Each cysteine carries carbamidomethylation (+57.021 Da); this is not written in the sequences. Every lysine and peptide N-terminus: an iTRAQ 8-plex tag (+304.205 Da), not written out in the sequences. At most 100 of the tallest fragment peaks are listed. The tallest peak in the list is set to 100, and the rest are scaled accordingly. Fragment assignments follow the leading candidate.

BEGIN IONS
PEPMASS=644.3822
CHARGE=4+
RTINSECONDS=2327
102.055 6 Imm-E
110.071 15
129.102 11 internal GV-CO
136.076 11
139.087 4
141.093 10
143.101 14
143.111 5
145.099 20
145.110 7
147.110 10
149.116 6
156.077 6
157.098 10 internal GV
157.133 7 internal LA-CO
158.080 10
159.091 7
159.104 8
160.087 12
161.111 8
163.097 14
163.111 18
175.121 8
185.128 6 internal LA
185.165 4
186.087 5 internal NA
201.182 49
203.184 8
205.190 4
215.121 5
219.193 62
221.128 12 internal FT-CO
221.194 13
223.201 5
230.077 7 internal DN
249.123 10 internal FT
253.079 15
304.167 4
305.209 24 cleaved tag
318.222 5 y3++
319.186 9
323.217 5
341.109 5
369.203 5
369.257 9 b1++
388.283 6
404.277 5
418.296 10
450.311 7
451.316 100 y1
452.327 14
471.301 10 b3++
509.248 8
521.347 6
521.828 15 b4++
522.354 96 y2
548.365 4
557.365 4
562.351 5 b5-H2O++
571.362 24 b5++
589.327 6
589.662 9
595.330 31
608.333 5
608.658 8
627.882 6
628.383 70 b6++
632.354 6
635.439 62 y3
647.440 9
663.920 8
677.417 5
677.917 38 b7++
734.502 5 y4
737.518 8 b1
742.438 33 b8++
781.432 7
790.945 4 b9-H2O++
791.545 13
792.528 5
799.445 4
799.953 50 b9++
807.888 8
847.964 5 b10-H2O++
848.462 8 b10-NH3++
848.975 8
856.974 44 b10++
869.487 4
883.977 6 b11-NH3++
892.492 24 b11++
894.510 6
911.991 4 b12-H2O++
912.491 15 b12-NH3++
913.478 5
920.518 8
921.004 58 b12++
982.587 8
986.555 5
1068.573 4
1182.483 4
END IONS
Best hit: KGFTVNVEDNAGVLAK 0.99
Chemical formula: C94[13C]21H192N29[15N]3O33
Calculated monoisotopic mass: 2573.4945 Da
Mass error: +2.0 ppm
Bonds covered: 14 of 15
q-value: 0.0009
Observed mass: 2573.500 Da

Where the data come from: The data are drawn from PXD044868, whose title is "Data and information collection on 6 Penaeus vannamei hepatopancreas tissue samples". Sample origin: Penaeus vannamei. The sample: material: hepatopancreas; treatment: white spot syndrome virus infection; time: 12 h post infection. The digest was prepared with trypsin. The experiment used Q Exactive HF as its mass spectrometer.